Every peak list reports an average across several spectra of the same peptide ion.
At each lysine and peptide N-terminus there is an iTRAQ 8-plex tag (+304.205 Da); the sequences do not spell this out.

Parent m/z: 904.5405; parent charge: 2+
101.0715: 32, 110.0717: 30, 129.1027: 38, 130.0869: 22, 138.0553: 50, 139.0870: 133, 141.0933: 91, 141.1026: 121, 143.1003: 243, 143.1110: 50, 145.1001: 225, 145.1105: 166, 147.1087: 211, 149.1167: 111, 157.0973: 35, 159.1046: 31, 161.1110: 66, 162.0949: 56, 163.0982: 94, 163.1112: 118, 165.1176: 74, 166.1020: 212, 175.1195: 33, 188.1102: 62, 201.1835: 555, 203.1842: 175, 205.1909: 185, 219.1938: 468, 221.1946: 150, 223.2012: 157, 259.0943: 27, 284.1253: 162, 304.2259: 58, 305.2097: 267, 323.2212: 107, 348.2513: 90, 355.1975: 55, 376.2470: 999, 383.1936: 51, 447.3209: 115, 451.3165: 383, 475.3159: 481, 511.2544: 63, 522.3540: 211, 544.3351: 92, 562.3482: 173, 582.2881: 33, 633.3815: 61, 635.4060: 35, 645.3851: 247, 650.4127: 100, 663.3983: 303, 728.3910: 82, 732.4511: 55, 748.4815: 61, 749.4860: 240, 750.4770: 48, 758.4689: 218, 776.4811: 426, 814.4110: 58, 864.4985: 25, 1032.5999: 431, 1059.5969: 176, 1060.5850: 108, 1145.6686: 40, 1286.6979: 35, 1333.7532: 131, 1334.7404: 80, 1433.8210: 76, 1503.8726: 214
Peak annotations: 101.0715: immonium Q | 284.1253: internal PAD | 305.2097: tag ion | 348.2513: a(1) | 376.2470: b(1) | 383.1936: internal PADV | 447.3209: a(2) | 451.3165: y(1) | 475.3159: b(2) | 511.2544: internal PADVQ | 522.3540: y(2) | 544.3351: b(3)-H2O | 562.3482: b(3) | 582.2881: internal PADVQA | 633.3815: y(3)-NH3 | 635.4060: a(4) | 645.3851: b(4)-H2O | 650.4127: y(3) | 663.3983: b(4) | 732.4511: y(4)-NH3 | 748.4815: a(5) | 749.4860: y(4) | 750.4770: y(4) M+1 | 758.4689: b(5)-H2O | 776.4811: b(5) | 864.4985: y(5) | 1032.5999: y(7) | 1059.5969: b(8) | 1060.5850: b(8) M+1 | 1145.6686: y(8) | 1286.6979: b(10) | 1333.7532: y(10) | 1334.7404: y(10) M+1
Best candidate: AVSTLPADVQAK
Estimated probability: 99%
Mods: only the fixed ones; Intensity explained: 56%; Bonds covered: 10 of 11; From protein: Cell division protein DamX (damX, P11557); Position in protein: 402-413; Order taken from the database: P6-A7

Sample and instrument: Sample from Escherichia coli. These are HCD spectra.